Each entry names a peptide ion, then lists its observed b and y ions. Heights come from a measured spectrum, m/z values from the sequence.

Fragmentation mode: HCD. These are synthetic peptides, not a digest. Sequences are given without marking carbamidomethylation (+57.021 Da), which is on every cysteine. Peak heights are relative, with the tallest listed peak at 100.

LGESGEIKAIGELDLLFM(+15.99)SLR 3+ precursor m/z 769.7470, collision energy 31
pk 171.113 18 b2
pk 175.119 13 y1
pk 300.155 19 b3
pk 335.173 12 y5^2+
pk 375.235 20 y3
pk 387.187 13 b4
pk 391.715 8 y6^2+
pk 443.237 5 b9^2+
pk 522.270 24 y4
pk 528.290 5 b11^2+
pk 573.251 7 b6
pk 592.812 12 b12^2+
pk 669.339 100 y5
pk 686.336 6 b7
pk 706.867 56 b14^2+
pk 782.423 58 y6
pk 811.453 8 y14^2+
pk 885.468 19 b9
pk 895.507 20 y7
pk 961.027 8 y17^2+
pk 998.552 19 b10
pk 1004.543 13 y18^2+
pk 1010.519 46 b19^2+
pk 1010.534 46 y8
pk 1055.573 8 b11
pk 1069.064 7 y19^2+
pk 1097.575 20 y20^2+
pk 1123.618 8 y9
pk 1184.616 14 b12
pk 1309.682 12 y11
pk 1412.727 18 b14

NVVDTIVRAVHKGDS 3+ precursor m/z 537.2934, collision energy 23
pk 106.050 1 y1
pk 214.119 22 b2
pk 221.077 1 y2
pk 272.130 1 y5^2+
pk 313.187 4 b3
pk 406.193 1 y4
pk 435.233 1 y8^2+
pk 449.261 1 b8^2+
pk 484.780 7 b9^2+
pk 541.309 1 y10^2+
pk 543.252 1 y5
pk 591.833 4 y11^2+
pk 602.844 1 b11^2+
pk 649.347 20 y12^2+
pk 698.881 100 y13^2+
pk 748.415 2 y14^2+
pk 968.552 1 b9

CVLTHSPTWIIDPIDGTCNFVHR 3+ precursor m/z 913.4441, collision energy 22
pk 175.119 6 y1
pk 312.178 7 y2
pk 495.732 24 y8^2+
pk 541.758 8 b9^2+
pk 598.300 28 b10^2+
pk 658.314 100 y11^2+
pk 698.329 7 b6
pk 712.356 26 b12^2+
pk 715.828 25 y12^2+
pk 760.882 8 b13^2+
pk 896.429 21 b8
pk 1064.518 20 y18^2+
pk 1105.484 9 y9
pk 1133.047 12 y19^2+
pk 1195.593 11 b10
pk 1282.607 11 b22^2+
pk 1308.677 12 b11
pk 1315.621 39 y11
pk 1423.704 33 b12
pk 1430.648 7 y12

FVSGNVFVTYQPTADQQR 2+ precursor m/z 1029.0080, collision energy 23
pk 175.119 3 y1
pk 247.144 1 b2
pk 303.178 2 y2
pk 431.236 8 y3
pk 505.241 11 b5
pk 546.263 9 y4
pk 604.309 33 b6
pk 617.300 4 y5
pk 718.348 1 y6
pk 727.357 1 y12^2+
pk 751.377 15 b7
pk 815.401 100 y7
pk 850.446 27 b8
pk 862.424 4 y15^2+
pk 905.940 16 y16^2+
pk 943.459 41 y8
pk 951.493 12 b9
pk 1106.522 27 y9
pk 1114.557 12 b10
pk 1207.570 73 y10
pk 1242.615 28 b11
pk 1306.639 27 y11
pk 1453.707 31 y12
pk 1552.775 3 y13

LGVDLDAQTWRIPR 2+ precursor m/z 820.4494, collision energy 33
pk 171.113 2 b2
pk 175.119 12 y1
pk 270.181 2 b3
pk 272.172 17 y2
pk 385.208 12 b4
pk 385.256 6 y3
pk 478.775 2 y7^2+
pk 514.293 100 y8^2+
pk 571.807 2 y9^2+
pk 613.319 2 b6
pk 628.349 65 y10^2+
pk 685.862 6 y11^2+
pk 735.397 2 y12^2+
pk 1027.580 2 y8
pk 1142.607 2 y9
pk 1255.643 6 b11

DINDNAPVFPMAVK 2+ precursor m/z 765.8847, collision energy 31
pk 147.113 12 y1
pk 229.118 26 b2
pk 246.181 3 y2
pk 317.218 5 y3
pk 444.754 5 y8^2+
pk 545.312 61 y5
pk 692.380 28 y6
pk 888.501 100 y8
pk 959.538 19 y9
pk 1073.581 5 y10
pk 1188.608 4 y11
pk 1302.651 6 y12